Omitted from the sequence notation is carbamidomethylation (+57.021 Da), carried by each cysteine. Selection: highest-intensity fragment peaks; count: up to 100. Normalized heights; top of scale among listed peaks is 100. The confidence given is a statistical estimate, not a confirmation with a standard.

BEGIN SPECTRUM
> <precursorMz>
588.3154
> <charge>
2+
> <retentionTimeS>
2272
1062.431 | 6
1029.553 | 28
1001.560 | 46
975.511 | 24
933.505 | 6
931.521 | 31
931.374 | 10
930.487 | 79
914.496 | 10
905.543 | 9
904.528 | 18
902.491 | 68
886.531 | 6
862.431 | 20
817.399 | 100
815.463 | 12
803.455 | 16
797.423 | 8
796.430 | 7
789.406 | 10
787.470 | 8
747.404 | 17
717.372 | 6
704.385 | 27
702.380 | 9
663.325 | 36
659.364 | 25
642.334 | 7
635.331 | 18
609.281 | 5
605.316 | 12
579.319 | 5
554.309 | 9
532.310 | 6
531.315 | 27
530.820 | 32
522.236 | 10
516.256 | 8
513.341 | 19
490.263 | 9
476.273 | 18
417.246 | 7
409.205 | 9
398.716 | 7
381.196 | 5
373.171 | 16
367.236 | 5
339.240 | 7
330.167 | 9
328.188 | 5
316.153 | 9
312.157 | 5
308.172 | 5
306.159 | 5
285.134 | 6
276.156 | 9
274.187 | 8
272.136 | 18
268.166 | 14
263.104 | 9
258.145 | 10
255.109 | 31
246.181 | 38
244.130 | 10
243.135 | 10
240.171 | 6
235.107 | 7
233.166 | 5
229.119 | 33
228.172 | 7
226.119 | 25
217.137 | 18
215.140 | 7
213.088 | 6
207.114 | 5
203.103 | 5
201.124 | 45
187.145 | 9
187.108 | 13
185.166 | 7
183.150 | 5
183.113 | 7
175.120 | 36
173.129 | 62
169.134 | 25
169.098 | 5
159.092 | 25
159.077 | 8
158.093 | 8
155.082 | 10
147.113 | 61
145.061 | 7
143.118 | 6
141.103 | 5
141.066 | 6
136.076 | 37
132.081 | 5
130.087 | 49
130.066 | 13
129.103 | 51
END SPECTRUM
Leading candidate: (carb)-TVEVVESIEK
Chance of being right: 85%
Calculated mass: 1174.6081 Da
Share of listed intensity explained: 18%
Bonds covered: 8 of 9
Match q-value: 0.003
From protein: Filensin (BFSP1, Q12934)
Residues: 621-630
Protein's organism: Homo sapiens
Precursor neutral mass: 1174.616 Da
Order taken from the database: S7-I8
Explained peaks:
147.113 → y1
276.156 → y2
476.273 → y4
605.316 → y5
704.385 → y6
803.455 → y7
145.061 → b1
244.130 → b2
373.171 → b3
129.103 → y1-H2O
130.087 → y1-NH3
258.145 → y2-H2O
226.119 → b2-H2O

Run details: Sample source (organism): Homo sapiens. Conditions of this sample: material: lens fiber cells; extract: urea-insoluble fraction. The digest was prepared with trypsin. MS/MS on Q Exactive, fragmentation by HCD.